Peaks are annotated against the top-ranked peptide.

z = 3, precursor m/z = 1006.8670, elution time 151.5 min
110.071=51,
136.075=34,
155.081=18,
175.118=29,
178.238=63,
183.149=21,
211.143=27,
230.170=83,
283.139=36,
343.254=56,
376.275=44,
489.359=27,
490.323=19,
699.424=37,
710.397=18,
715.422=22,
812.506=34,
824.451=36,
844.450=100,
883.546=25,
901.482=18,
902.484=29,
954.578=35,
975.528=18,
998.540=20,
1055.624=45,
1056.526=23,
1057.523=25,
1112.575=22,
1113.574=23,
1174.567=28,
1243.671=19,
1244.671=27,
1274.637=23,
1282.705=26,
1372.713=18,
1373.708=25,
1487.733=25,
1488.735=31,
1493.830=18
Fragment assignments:
- 175.12: y(1)+
- 1174.57: y(9)+
- 1372.71: y(11)+
- 1487.73: y(12)+
- 343.25: b(1)+
- 699.42: b(5)+
- 812.51: b(6)+
- 883.55: b(7)+
- 954.58: b(8)+
- 1055.62: b(9)+
- 1243.67: b(21)-H2O++
- 110.07: imm. H
- 136.08: imm. Y
- 230.17: whole tag
- 1373.71: y(11)+ iso1
- 1488.74: y(12)+ iso1
Potential peptides:
- (tmt)-ILGEGIAATPEHIDVVYLYGYGWPR 0.90
Modifications: a TMT 6/10/11-plex tag on the N-terminus
Molecular formula: C140[13C]4H213N32[15N]O38
Calculated mass: 3017.5854 Da
Precursor error: -2.1 ppm
Explained intensity: 45%
Cleavages seen: 10 of 24
Source protein: Peroxisomal bifunctional enzyme (EHHADH, A0ABI8A615)
Location: 717-741
Protein's organism: Felis catus

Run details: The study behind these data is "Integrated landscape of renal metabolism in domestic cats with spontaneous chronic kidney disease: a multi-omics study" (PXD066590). This sample is of Felis catus origin. Proteins were cut into peptides with trypsin. Instrument | Orbitrap Fusion Lumos.